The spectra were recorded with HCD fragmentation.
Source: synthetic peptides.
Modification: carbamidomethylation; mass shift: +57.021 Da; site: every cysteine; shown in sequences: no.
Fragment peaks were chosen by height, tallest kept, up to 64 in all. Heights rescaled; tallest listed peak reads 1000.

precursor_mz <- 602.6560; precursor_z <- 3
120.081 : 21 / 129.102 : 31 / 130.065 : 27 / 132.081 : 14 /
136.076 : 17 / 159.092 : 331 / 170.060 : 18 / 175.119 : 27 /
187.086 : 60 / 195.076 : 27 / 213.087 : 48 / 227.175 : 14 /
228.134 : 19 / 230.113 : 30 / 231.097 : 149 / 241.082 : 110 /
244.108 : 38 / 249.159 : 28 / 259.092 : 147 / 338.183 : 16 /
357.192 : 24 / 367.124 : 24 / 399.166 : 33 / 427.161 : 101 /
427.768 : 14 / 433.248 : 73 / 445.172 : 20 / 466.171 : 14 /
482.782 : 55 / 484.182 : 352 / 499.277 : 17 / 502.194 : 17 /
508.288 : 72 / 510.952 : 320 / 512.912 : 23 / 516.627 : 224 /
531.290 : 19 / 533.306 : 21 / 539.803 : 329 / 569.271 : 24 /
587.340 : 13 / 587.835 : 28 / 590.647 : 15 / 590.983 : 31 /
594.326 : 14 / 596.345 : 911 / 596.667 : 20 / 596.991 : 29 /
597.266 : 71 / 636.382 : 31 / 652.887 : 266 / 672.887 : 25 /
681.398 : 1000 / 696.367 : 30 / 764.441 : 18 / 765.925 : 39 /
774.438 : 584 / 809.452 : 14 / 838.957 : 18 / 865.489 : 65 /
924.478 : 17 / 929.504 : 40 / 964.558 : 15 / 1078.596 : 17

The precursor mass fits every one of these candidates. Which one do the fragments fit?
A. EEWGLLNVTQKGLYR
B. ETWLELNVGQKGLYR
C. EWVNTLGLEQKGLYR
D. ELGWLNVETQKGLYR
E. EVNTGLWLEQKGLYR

A, sequence EEWGLLNVTQKGLYR. Matches among the b and y ions: 19 for A, 7 for B, 6 for C, 8 for D and 6 for E.

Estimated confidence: 0.99
Ion assignments:
  136.076 imm. Y
  159.092 imm. W
  175.119 y1
  227.175 int. LL
  228.134 int. LN
  230.113 int. TQ
  231.097 a2
  241.082 b2-H2O
  244.108 int. WG
  259.092 b2
  338.183 y2
  357.192 int. WGL
  427.161 b3-H2O
  433.248 y7 2+
  445.172 b3
  482.782 y8 2+
  484.182 b4-H2O
  502.194 b4
  508.288 y4
  516.627 y13 3+
  531.290 y9-NH3 2+
  539.803 y9 2+
  587.340 y10-H2O 2+
  587.835 y10-NH3 2+
  596.345 y10 2+
  597.266 b5-H2O
  636.382 y5
  652.887 y11 2+
  672.887 y12-NH3 2+
  681.398 y12 2+
  764.441 y6
  765.925 y13-NH3 2+
  774.438 y13 2+
  838.957 y14 2+
  865.489 y7
  964.558 y8
  1078.596 y9